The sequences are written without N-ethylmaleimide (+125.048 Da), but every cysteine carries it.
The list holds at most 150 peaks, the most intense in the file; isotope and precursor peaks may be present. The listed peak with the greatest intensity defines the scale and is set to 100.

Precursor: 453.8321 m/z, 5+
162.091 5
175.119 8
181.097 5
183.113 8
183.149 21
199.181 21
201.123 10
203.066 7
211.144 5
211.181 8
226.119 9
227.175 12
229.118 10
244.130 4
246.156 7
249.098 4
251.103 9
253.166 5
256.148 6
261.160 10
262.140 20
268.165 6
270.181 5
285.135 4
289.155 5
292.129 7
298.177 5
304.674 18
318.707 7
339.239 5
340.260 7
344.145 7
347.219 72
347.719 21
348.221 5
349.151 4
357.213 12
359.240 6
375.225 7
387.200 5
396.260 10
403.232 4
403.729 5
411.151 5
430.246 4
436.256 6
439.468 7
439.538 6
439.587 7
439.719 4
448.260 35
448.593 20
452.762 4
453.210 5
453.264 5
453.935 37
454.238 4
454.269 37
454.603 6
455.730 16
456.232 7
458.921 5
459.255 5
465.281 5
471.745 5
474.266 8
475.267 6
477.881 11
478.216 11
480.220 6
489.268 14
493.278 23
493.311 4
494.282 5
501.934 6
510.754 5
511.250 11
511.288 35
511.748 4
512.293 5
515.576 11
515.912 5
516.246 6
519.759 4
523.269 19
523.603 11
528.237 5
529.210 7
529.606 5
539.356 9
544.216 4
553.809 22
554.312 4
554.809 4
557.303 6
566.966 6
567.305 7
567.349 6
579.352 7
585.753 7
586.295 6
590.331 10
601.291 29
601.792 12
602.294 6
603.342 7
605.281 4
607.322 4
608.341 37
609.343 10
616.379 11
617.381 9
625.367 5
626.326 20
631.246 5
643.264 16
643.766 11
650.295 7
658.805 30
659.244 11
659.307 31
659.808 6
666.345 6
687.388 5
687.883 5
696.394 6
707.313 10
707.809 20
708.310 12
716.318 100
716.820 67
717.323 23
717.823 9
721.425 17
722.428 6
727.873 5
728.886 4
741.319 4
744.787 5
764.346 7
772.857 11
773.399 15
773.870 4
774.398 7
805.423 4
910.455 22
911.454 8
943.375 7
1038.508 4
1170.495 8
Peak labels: 262.140 is y2 | 375.225 is y3 | 489.268 is y4 | 626.326 is y5 | 773.399 is y6 | 387.200 is y6++ | 910.455 is y7 | 455.730 is y7++ | 1038.508 is y8 | 519.759 is y8++ | 601.291 is y9++ | 658.805 is y10++ | 439.538 is y10+++ | 716.318 is y11++ | 477.881 is y11+++ | 772.857 is y12++ | 515.576 is y12+++ | 268.165 is b3 | 396.260 is b4 | 511.288 is b5 | 256.148 is b5++ | 608.341 is b6 | 304.674 is b6++ | 721.425 is b7 | 244.130 is y2-H2O | 357.213 is y3-H2O | 510.754 is y8-H2O++ | 511.250 is y8-NH3++ | 650.295 is y10-NH3++ | 707.313 is y11-H2O++ | 707.809 is y11-NH3++ | 764.346 is y12-NH3++ | 493.278 is b5-H2O | 590.331 is b6-H2O | 183.149 is int. PL-CO | 199.181 is int. II-CO | 201.123 is int. ID-CO | 211.144 is int. PL | 227.175 is int. II | 229.118 is int. ID | 285.135 is int. HF | 292.129 is int. YQ | 339.239 is int. PLK | 344.145 is int. IDD | 454.269 is int. PLKD | 480.220 is int. HNLD | 544.216 is int. DYQH | 456.232 is y7++ M+1 | 478.216 is y11+++ M+1 | 494.282 is b5-H2O M+1 | 511.748 is y8-NH3++ M+1 | 512.293 is b5 M+1 | 515.912 is y12+++ M+1 | 516.246 is y12+++ M+2 | 601.792 is y9++ M+1 | 602.294 is y9++ M+2 | 609.343 is b6 M+1 | 659.307 is y10++ M+1 | 659.808 is y10++ M+2 | 708.310 is y11-NH3++ M+1 | 716.820 is y11++ M+1 | 717.323 is y11++ M+2 | 717.823 is y11++ M+3 | 722.428 is b7 M+1 | 774.398 is y6 M+1 | 911.454 is y7 M+1
Top hit: GPLKDPIIDDYQHFHNLDK (confident, 99%)
Mods: none | Theoretical neutral mass: 2264.1226 Da | Precursor mass error: +0.7 ppm | Matched intensity: 58% | Bonds covered: 15 of 18 | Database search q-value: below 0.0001 | From protein: Myosin heavy chain 95F (jar, Q01989) | Protein positions: 303-321 | Organism: Drosophila melanogaster | Precursor neutral mass: 2264.124 Da

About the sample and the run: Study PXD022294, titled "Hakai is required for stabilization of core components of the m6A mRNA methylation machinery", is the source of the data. Source species: Drosophila melanogaster. The sample: strain: S2R+; material: cells; genotype: control knockdown (lacZ dsRNA). Cleaved with trypsin. MS instrument: Q Exactive Plus | fragmentation: HCD.